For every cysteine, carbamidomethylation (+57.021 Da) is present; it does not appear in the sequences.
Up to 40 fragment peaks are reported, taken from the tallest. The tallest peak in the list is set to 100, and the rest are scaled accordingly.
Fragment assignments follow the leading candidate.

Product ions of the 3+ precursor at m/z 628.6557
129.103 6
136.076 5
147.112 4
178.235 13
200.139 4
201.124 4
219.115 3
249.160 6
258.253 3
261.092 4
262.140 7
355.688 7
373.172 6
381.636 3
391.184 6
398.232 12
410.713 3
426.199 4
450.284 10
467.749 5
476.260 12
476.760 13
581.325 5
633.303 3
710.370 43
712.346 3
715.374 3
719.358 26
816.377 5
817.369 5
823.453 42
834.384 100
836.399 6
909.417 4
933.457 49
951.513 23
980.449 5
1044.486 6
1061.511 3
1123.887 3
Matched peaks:
147.112 y1+ +K
262.140 y2+ +D
391.184 y3+ +E
719.358 y7+
834.384 y8+ +N(deam)
933.457 y9+ +V
1061.511 y10+ +Q
200.139 b2+ +KA
450.284 b4+ +HI
581.325 b5+ +M
710.370 b6+ +E
355.688 b6++
823.453 b7+ +I
951.513 b8+ +Q
476.260 b8++
129.103 y1-H2O+
373.172 y3-H2O+
816.377 y8-H2O+
817.369 y8-NH3+
1044.486 y10-NH3+
467.749 b8-NH3++
261.092 internal ME
476.760 b8++ isotope
What it could be: {"KAHIMEIQVN(deam)GGTIEDK": "very strong"}
Calculated monoisotopic mass: 1882.9459 Da | Error: -0.3 ppm | Matched intensity: 82% | Cleavages seen: 11 of 16 | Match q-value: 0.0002 | Neutral mass: 1882.945 Da | Stretches of unproven order: K1-A2, H3-I4, G11-I14

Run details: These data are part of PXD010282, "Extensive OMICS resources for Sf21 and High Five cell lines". The study's record names Spodoptera frugiperda and Trichoplusia ni. Conditions of this sample: strain: High Five; material: cells; extract: tryptic peptides, high pH reversed-phase prefractionated; method: MaxQuant Andromeda peak list, HCD FTMS. The proteins were cleaved with trypsin. Peaks come from MaxQuant's processed lists, in which most multiply charged fragments are given as 1+.